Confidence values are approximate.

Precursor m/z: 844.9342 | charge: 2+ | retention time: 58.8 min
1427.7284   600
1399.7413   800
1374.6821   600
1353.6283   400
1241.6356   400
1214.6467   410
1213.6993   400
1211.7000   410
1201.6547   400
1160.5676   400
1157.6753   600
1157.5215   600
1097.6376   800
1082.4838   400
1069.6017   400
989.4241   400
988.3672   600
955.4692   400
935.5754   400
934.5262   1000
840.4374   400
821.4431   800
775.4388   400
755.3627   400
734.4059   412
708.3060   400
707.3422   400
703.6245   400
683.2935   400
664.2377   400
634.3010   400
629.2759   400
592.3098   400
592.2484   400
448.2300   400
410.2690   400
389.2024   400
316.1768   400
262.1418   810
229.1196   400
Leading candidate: RLYVTTSLYSGWDK
Estimated probability: 90%
Modifications: none
Molecular formula: C78H117N19O23
Backbone bonds with an ion: 6 of 13
Order not shown by the fragments: R1-V4, Y9-G11, D13-K14
Fragment assignments:
1427.7284   600 b12
1399.7413   800 ?
1374.6821   600 ?
1353.6283   400 ?
1241.6356   400 b11
1214.6467   410 ?
1213.6993   400 ?
1211.7000   410 ?
1201.6547   400 ?
1160.5676   400 ?
1157.6753   600 ?
1157.5215   600 y10
1097.6376   800 ?
1082.4838   400 ?
1069.6017   400 ?
989.4241   400 ?
988.3672   600 ?
955.4692   400 y8
935.5754   400 ?
934.5262   1000 b8
840.4374   400 ?
821.4431   800 b7
775.4388   400 ?
755.3627   400 ?
734.4059   412 b6
708.3060   400 ?
707.3422   400 ?
703.6245   400 ?
683.2935   400 ?
664.2377   400 ?
634.3010   400 ?
629.2759   400 ?
592.3098   400 ?
592.2484   400 ?
448.2300   400 ?
410.2690   400 ?
389.2024   400 internal-VTTS
316.1768   400 ?
262.1418   810 y2
229.1196   400 ?

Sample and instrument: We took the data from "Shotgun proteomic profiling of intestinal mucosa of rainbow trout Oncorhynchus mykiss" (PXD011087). This one is from Oncorhynchus mykiss. The sample: material: posterior intestinal mucosa; treatment: mock exposure (sterile tryptic soya broth); time: 3 days post exposure; extract: FASP tryptic digest. The digesting enzyme was trypsin. The experiment used TripleTOF 5600 as its mass spectrometer.